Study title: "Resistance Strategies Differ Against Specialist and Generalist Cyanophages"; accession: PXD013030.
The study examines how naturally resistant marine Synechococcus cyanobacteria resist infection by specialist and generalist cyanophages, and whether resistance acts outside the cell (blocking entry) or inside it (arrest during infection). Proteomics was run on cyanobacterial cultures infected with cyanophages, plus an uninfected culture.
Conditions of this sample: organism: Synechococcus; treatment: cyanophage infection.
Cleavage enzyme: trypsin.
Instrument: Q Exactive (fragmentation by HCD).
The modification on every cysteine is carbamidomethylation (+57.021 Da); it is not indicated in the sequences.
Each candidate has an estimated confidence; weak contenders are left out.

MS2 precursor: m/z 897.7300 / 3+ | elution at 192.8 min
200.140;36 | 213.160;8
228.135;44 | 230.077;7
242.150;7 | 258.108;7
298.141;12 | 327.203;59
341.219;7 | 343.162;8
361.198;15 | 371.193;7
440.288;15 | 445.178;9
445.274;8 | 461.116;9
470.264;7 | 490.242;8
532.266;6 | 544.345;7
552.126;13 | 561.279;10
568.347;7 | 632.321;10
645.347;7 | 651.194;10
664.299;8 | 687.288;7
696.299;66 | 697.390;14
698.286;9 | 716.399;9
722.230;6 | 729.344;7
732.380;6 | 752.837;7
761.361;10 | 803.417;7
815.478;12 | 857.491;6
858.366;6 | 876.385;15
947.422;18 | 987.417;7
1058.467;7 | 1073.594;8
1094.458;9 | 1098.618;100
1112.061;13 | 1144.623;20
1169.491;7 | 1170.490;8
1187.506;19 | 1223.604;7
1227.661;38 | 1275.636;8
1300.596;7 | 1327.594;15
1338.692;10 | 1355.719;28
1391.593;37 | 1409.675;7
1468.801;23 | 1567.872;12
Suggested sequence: NDLGTDIEEAEIPAEM[Oxidation]ADEAAEWR
Estimated confidence: 99%
Other possibilities: none
Modifications: oxidation on M16
Formula: C112H171N29O46S
Precursor mass error: +1.0 ppm
Bond coverage: 14 of 23
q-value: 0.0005
Order taken from the database: N1-D2, G4-I7, E8-A10, P13-E15, W23-R24
Peak annotations: 230.077 (b2); 298.141 (int PAE); 343.162 (b3); 361.198 (y2); 445.178 (int PAEM[Oxidation]); 490.242 (y3); 561.279 (y4); 632.321 (y5); 664.299 (y12-CH4SO²⁺); 687.288 (y12-H2O²⁺); 696.299 (y12²⁺); 729.344 (b7); 752.837 (y13²⁺); 761.361 (y6); 876.385 (y7); 947.422 (y8); 1058.467 (b10); 1094.458 (y9); 1169.491 (b11-H2O); 1170.490 (b11-NH3); 1187.506 (b11); 1300.596 (b12); 1327.594 (y12-CH4SO); 1391.593 (y12)